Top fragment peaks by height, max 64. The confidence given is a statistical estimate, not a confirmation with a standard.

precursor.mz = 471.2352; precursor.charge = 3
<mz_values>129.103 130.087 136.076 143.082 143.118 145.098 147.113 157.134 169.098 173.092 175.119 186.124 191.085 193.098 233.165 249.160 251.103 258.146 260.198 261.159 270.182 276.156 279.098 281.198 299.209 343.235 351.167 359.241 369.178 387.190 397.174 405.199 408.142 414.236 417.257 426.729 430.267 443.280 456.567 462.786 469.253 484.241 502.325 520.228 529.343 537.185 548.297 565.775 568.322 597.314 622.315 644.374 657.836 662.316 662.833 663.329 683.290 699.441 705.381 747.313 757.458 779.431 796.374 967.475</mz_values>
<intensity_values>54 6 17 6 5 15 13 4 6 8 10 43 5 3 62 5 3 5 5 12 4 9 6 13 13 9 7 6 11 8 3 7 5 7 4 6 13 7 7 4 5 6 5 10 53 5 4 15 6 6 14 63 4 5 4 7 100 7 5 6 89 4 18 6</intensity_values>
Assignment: SMREEGGYEIIK (90%)
Mods: none | Formula: C60H98N16O21S | Theoretical neutral mass: 1410.6813 Da | Precursor mass error: +1.7 ppm | Share of listed intensity explained: 16% | Backbone bonds with an ion: 7 of 11 | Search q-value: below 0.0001 | Neutral mass: 1410.684 Da | Residues whose order the peaks leave open: R3-E5, E9-I10
Explained peaks:
y1-H2O 129.103
y1-NH3 130.087
immonium Y 136.076
y1 147.113
a2 191.085
y2 260.198
y4 502.325
y10 2+ 597.314
y11 2+ 662.833
y11 2+ M+1 663.329
y6-NH3 705.381
b7 747.313
y7 779.431
Further peaks fit a co-eluting peptide: FIYDEEK (2+, m/z 472.22): b2 261.159, y2 276.156, y3 405.199, y4 520.228, y5 683.290, y6 796.374

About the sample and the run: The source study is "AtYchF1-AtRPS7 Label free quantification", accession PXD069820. Sample: Arabidopsis thaliana. The sample: material: whole seedlings; time: 11 days old. The sample was digested using trypsin. Instrument: Orbitrap Fusion Lumos, HCD.